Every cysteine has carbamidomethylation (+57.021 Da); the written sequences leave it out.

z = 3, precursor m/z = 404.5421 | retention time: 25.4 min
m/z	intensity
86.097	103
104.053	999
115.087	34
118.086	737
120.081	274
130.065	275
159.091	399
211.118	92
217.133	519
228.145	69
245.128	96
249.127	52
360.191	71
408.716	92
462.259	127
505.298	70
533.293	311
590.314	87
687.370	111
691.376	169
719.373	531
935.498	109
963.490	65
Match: ARPHAWPFMV (confident, 99%)
Modified residues: none; Matched intensity: 89%; Cleavages seen: 7 of 9; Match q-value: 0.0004; From protein: Neutrophil elastase (ELANE, P08246); Neutral mass: 1210.604 Da
Annotation:
86.097	103	unassigned
104.053	999	imm M
115.087	34	unassigned
118.086	737	y1
120.081	274	imm F
130.065	275	unassigned
159.091	399	imm W
211.118	92	b2-NH3
217.133	519	internal-PF-CO
228.145	69	b2
245.128	96	internal-PF
249.127	52	y2
360.191	71	b6^2
408.716	92	b7^2
462.259	127	b4
505.298	70	a5
533.293	311	b5
590.314	87	unassigned
687.370	111	unassigned
691.376	169	a6
719.373	531	b6
935.498	109	a8
963.490	65	b8

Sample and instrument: The sample analysed here came from Homo sapiens. Experimental condition: material: neutrophil extracellular trap proteins (nuclease-released); treatment: PMA (phorbol 12-myristate 13-acetate); dose: 50 nM; time: 4 h stimulation; medium: RPMI 1640 with 2% human AB serum. enzyme=trypsin. MS used: Q Exactive.